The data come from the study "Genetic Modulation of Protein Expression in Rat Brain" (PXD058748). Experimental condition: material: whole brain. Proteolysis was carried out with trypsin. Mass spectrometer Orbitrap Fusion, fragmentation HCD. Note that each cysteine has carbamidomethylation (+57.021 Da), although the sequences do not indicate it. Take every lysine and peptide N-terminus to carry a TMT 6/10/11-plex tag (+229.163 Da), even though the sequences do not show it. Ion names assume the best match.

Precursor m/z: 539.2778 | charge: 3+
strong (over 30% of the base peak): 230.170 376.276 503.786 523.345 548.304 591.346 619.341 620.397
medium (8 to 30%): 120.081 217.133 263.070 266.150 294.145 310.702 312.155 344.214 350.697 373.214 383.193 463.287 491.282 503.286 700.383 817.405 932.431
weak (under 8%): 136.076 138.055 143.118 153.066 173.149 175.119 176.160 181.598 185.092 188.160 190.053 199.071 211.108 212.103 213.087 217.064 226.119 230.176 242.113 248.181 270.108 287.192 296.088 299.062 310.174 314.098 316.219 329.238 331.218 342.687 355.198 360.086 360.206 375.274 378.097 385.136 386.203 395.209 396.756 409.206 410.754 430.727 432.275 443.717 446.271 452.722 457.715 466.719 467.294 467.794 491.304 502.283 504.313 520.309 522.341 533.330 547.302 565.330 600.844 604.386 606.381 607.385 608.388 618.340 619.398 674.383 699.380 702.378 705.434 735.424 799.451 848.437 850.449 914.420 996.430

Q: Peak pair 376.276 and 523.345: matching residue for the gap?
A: The separation is 147.069, consistent with phenylalanine (F) at residue mass 147.068.

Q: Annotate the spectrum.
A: y1 = 376.28, y2 = 523.35, y3 = 620.40, y3^2 = 310.70, y4 = 735.42, y5 = 850.45, b1 = 287.19, b2 = 344.21, b3 = 491.28, b4 = 548.30, b5 = 619.34, b8 = 996.43, b6-CH4SO = 702.38, b7-CH4SO = 817.41, b8-CH4SO = 932.43, a2 = 316.22, a3 = 463.29, a4 = 520.31, a5 = 591.35, DP-CO internal = 185.09, DP internal = 213.09, M[+15.9949]D internal = 263.07, M[+15.9949]DD internal = 378.10, F immonium = 120.08, tag ion = 230.17

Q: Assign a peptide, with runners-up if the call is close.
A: GGFGAM[+15.9949]DDPFK
Reliability: confident, 99%

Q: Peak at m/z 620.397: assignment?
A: The m/z 620.397 peak is y3, meaning the last 3 residues (PFK), charge 1+.